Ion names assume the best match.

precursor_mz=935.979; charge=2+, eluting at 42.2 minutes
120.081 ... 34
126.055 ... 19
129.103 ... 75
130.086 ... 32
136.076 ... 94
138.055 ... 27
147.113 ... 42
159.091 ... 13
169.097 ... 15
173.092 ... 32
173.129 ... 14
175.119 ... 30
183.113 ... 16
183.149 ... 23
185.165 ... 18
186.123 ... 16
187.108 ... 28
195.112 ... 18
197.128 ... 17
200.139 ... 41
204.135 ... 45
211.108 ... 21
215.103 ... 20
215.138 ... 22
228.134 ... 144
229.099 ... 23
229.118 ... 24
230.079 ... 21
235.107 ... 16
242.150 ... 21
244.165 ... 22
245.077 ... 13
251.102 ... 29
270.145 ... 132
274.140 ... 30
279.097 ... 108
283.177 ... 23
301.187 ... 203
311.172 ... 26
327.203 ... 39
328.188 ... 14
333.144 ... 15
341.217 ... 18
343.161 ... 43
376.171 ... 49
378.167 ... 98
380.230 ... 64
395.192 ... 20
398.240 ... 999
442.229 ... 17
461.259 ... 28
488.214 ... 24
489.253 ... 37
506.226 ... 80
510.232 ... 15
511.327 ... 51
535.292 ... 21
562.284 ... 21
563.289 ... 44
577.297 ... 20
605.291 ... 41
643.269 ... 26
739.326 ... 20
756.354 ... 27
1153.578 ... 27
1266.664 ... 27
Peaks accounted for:
m/z 147.113: y1 +K
m/z 204.135: y2 +G
m/z 301.187: y3 +P
m/z 398.240: y4 +P
m/z 511.327: y5 +L
m/z 1153.578: y11
m/z 577.297: y11(2+)
m/z 1266.664: y12 +I
m/z 279.097: b2 +YD
m/z 378.167: b3 +V
m/z 506.226: b4 +Q
m/z 605.291: b5 +V
m/z 129.103: y1-18
m/z 130.086: y1-17
m/z 186.123: y2-18
m/z 187.108: y2-17
m/z 283.177: y3-18
m/z 380.230: y4-18
m/z 488.214: b4-18
m/z 251.102: a2
m/z 195.112: internal-PP
m/z 200.139: internal-VQ-28
m/z 215.103: internal-DV
m/z 228.134: internal-VQ
m/z 229.118: internal-ID
m/z 245.077: internal-DE
m/z 327.203: internal-VQV
m/z 328.188: internal-VID
m/z 341.217: internal-QVI
m/z 343.161: internal-DVQ
m/z 442.229: internal-DVQV
m/z 136.076: imm(Y)
Proposed peptide: YDVQVIDEQGNVLPPGK
Estimated confidence: 99%
PTMs: none
Formula: C83H131N21O28
Theoretical neutral mass: 1869.9472 Da
Protein: Acyl-coenzyme A synthetase ACSM2, mitochondrial (Acsm2, Q8K0L3)
Precursor neutral mass: 1869.943 Da
Order not shown by the fragments: Y1-D2, D7-V12

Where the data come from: Sample: Mus musculus. Sample details: material: kidney mitochondrial membranes; genotype: wild type; health: healthy; time: age 4-5 weeks. Proteolytic enzyme: trypsin. Precursors were fragmented using HCD; instrument: Q Exactive HF.